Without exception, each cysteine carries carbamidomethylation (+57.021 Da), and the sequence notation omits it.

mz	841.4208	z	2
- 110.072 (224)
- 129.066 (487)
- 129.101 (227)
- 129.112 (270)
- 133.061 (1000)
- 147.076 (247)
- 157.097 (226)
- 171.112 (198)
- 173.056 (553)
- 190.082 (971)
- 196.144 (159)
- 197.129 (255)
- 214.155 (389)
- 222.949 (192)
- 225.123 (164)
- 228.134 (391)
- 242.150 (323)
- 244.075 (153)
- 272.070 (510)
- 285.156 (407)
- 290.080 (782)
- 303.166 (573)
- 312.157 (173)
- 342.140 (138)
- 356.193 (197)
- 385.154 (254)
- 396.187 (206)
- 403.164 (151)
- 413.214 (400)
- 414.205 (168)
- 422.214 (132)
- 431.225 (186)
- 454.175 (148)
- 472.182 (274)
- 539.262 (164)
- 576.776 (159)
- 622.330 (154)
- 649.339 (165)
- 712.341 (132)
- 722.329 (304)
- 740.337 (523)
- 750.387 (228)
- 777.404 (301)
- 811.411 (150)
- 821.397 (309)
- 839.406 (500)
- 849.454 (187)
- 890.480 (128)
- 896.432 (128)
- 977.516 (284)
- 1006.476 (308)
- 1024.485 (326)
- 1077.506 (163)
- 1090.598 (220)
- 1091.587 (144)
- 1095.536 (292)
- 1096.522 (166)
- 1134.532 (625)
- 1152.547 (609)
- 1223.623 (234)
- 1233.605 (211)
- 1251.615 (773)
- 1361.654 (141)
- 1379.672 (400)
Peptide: ECISIHVGQAGVQIGN (very high, 99%)
PTMs: only the fixed ones | Elemental formula: C70H116N22O24S | Error: +1.0 ppm | Bond coverage: 11 of 15 | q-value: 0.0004
Annotation:
imm(H) 110.072
internal AG 129.066
internal VG-CO 129.101
y1 133.061
internal VG 157.097
internal IG 171.112
y2-NH3 173.056
y2 190.082
internal QI-CO 214.155
internal VQ 228.134
internal QI 242.150
b2-H2O 272.070
y3-H2O 285.156
b2 290.080
y3 303.166
internal VGQA 356.193
b3-H2O 385.154
b3 403.164
y4-H2O 413.214
internal HVGQ 422.214
y4 431.225
b4-H2O 472.182
b10-H2O²⁺ 539.262
b11²⁺ 576.776
a6 712.341
b6-H2O 722.329
b6 740.337
a7 811.411
b7-H2O 821.397
b7 839.406
b8 896.432
b9-H2O 1006.476
b9 1024.485
b10-H2O 1077.506
b11-H2O 1134.532
b11 1152.547
a12 1223.623
b12-H2O 1233.605
b12 1251.615
b13-H2O 1361.654
b13 1379.672

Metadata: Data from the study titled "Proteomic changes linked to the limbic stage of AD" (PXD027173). Sample source (organism): Homo sapiens. Sample details: material: brain tissue, entorhinal cortex; clinical group: Alzheimer's disease (Braak stage III-IV); extract: NAS-d3 chemical acetylation, unenriched peptides (global proteome and acetylome). The digestion used trypsin. Fragment spectra were generated by HCD and measured on Q Exactive HF.